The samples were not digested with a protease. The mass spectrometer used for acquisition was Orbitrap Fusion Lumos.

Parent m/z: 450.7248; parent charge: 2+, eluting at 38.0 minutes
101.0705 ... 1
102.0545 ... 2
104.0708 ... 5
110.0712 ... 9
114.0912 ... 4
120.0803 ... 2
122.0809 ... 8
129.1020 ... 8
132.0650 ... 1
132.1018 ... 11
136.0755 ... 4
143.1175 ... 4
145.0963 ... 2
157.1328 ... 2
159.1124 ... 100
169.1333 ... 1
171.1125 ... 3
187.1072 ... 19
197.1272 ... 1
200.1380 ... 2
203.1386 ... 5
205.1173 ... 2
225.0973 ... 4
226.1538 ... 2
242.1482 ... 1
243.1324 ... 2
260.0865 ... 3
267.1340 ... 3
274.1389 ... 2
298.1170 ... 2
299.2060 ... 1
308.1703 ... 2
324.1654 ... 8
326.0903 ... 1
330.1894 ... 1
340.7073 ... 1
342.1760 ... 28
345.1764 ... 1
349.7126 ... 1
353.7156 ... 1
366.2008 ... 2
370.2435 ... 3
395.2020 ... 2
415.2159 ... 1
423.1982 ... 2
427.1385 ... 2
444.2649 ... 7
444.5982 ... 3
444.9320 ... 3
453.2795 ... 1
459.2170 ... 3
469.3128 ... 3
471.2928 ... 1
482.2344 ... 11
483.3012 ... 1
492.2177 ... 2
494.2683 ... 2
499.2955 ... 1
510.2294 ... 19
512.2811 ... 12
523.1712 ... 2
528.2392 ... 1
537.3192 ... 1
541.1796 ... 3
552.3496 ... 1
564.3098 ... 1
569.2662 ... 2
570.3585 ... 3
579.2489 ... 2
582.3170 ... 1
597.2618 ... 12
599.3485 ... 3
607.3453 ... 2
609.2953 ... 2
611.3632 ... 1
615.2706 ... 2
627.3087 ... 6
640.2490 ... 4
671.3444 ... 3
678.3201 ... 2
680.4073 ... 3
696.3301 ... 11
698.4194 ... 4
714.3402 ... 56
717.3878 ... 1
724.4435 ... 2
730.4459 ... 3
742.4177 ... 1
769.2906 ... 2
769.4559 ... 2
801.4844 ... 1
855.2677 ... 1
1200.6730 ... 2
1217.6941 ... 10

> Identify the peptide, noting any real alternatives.
SVSDGIHSV (confident, 99%)

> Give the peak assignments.
159.11 a2
714.34 y7
342.18 y3
187.11 b2
512.28 y5
696.33 b7
110.07 imm H
324.17 y3-18
627.31 y6
225.10 internal-HS
260.09 internal-SDG
308.17 internal-GIH
678.32 b7-18
395.20 internal-GIHS
494.27 y5-18
205.12 y2
423.20 internal-DGIH
609.30 y6-18
274.14 b3
Looks chimeric with: VAKAVTQAL (2+, m/z 450.78): y1 132.10, b2 171.11, y2 203.14, b3 299.21, b4 370.24, b5 469.31, b6 570.36, b7 698.42, y7 730.45, b8 769.46, y8 801.48